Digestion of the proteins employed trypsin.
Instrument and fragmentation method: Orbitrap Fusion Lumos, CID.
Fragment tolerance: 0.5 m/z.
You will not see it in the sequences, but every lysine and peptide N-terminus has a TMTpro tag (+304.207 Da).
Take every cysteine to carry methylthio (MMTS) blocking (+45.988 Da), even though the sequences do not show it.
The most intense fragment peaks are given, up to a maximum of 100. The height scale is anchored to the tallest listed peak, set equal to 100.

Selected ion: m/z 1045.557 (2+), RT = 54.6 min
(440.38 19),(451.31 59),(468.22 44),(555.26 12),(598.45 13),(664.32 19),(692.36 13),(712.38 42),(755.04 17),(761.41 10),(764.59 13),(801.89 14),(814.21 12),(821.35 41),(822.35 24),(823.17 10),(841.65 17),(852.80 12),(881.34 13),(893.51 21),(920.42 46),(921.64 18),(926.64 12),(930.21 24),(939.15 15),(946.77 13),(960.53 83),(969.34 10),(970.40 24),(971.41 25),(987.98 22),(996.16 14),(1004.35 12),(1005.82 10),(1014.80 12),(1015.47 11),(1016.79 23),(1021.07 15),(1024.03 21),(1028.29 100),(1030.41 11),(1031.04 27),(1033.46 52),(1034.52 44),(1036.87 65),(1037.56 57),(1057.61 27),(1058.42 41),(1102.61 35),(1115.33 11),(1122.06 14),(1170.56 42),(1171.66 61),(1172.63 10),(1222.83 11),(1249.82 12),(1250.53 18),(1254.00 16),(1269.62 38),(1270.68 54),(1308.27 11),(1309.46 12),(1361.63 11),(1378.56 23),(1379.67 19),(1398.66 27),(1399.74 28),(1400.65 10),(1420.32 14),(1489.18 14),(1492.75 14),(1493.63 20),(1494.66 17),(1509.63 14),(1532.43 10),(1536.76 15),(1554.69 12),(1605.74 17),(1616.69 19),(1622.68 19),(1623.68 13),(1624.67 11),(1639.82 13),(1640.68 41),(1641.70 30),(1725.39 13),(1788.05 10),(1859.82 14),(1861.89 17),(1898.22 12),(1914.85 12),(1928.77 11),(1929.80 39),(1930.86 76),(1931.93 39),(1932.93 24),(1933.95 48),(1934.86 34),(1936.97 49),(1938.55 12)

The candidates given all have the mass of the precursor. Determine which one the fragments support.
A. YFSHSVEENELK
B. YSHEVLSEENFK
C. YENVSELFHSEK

YSHEVLSEENFK, option B. The b and y ion matches total 5 for A, 20 for B and 7 for C.

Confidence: near certain
Identified fragments: 451.31 y1; 468.22 b1; 555.26 b2; 598.45 y2; 664.32 a3; 692.36 b3; 712.38 y3; 821.35 b4; 822.35 b4 isotope; 920.42 b5; 970.40 y5; 1015.47 b6-H2O; 1033.46 b6; 1036.87 parent-H2O²⁺; 1057.61 y6; 1102.61 b7-H2O; 1170.56 y7; 1269.62 y8; 1378.56 b9; 1379.67 b9 isotope; 1398.66 y9; 1399.74 y9 isotope; 1492.75 b10; 1605.74 y11-NH3; 1622.68 b11-NH3 or y11; 1639.82 b11